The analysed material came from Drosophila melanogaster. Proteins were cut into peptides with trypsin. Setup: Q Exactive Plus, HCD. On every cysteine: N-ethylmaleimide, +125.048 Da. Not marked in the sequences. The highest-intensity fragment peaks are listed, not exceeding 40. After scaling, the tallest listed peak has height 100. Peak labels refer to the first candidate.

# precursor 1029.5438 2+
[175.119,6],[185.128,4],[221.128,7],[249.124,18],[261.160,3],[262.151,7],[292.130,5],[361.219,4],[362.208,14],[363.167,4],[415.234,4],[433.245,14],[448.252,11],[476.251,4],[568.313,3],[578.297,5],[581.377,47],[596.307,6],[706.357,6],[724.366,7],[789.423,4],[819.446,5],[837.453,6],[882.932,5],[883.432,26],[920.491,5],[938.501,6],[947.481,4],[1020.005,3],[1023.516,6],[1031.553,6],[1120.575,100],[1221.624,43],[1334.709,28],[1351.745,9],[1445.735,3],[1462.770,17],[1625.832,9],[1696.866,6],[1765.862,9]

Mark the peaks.
y1 = 175.119, y2 = 262.151, y3 = 361.219, y4 = 448.252, y7 = 789.423, y9 = 1023.516, y10 = 1120.575, y11 = 1221.624, y12 = 1334.709, y13 = 1462.770, y14 = 1625.832, y15 = 1696.866, b2 = 249.124, b3 = 362.208, b4 = 433.245, b5 = 596.307, b6 = 724.366, b7 = 837.453, b8 = 938.501, y13-NH3 = 1445.735, b4-H2O = 415.234, b5-H2O = 578.297, b6-H2O = 706.357, b7-H2O = 819.446, b8-H2O = 920.491, a2 = 221.128, a5 = 568.313, int IA = 185.128, int FI = 261.160, int YQ = 292.130, int AYQ = 363.167, int IAYQ = 476.251

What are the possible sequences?
TFIAYQLTPSFNNISVSR
Certainty: very high
Competing matches: none

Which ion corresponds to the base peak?
The peak at m/z 1120.575 is assigned to y10, which represents the last 10 residues (PSFNNISVSR), charge 1+.

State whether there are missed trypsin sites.
None present.

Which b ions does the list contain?
b2, b3, b4, b5, b6, b7 and b8.